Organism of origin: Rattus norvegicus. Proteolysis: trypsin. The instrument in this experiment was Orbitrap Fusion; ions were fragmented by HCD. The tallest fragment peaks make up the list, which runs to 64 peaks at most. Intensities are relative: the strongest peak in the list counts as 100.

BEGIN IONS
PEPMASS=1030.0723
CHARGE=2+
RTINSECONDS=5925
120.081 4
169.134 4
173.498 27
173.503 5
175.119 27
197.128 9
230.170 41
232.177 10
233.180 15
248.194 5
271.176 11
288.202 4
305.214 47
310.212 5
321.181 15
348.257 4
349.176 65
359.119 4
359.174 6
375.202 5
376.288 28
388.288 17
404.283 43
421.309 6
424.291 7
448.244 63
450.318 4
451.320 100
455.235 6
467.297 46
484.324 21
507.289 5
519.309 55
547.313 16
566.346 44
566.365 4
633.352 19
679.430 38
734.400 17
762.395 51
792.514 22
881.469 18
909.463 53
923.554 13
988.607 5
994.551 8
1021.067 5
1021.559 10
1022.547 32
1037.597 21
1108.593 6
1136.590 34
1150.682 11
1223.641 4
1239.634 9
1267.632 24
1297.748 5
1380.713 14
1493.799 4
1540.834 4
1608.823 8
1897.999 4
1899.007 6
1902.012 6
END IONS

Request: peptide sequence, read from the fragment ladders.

Converting the precursor at m/z 1030.0723 (2+) to neutral mass gives 2058.130 Da.

y series (read from the C-terminus; start 19.018, water plus a proton):
y1 451.320: +432.302 = K(+304.21)
y2 566.346: +115.026 = D
y3 679.430: +113.084 = L/I
y4 792.514: +113.084 = L/I
y5 923.554: +131.040 = M
y6 1037.597: +114.043 = N
y7 1150.682: +113.085 = L/I
y8 1297.748: +147.066 = F
y10 1540.834: +243.086 = a gap, perhaps D + Q, or E + N, or G + W
Delta mass, final y ion to intact peptide (MH+): 518.30 = a gap, perhaps D + V, after taking off the terminal +304.21

Reading the b ions from the N-terminus, with a proton (1.007) as the start:
b1 404.283: +403.276 = V with the terminal +304.21
b2 519.309: +115.026 = D
b3 633.352: +114.043 = N
b4 762.395: +129.043 = E
b5 909.463: +147.068 = F
b6 1022.547: +113.084 = L/I
b7 1136.590: +114.043 = N
b8 1267.632: +131.042 = M
b9 1380.713: +113.081 = L/I
b10 1493.799: +113.086 = L/I
b11 1608.823: +115.024 = D
From the final b ion to the full peptide (MH+, water subtracted): 432.30 = K(+304.21)

The matching peptide is [TMTpro]-VDNEFLNMLLDK[TMTpro]; 2058.132 Da is its calculated mass. Telling L from I takes more than these masses.

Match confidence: 0.99
Fragment matches:
m/z 451.320: y1
m/z 519.309: b2
m/z 909.463: b5
m/z 762.395: b4
m/z 305.214: cleaved tag
m/z 566.346: y2
m/z 404.283: b1
m/z 679.430: y3
m/z 1136.590: b7
m/z 1022.547: b6
m/z 376.288: a1
m/z 1267.632: b8
m/z 792.514: y4
m/z 1037.597: y6
m/z 633.352: b3
m/z 881.469: a5
m/z 734.400: a4
m/z 1380.713: b9
m/z 923.554: y5
m/z 1150.682: y7
m/z 1021.559: precursor-17(2+)
m/z 1239.634: a8
m/z 994.551: a6
m/z 1608.823: b11
m/z 359.174: internal-LNM
m/z 1108.593: a7
m/z 1297.748: y8
m/z 375.202: internal-FLN
m/z 1021.067: precursor-18(2+)
m/z 359.119: internal-DNE
m/z 120.081: immonium F
m/z 1493.799: b10
m/z 1540.834: y10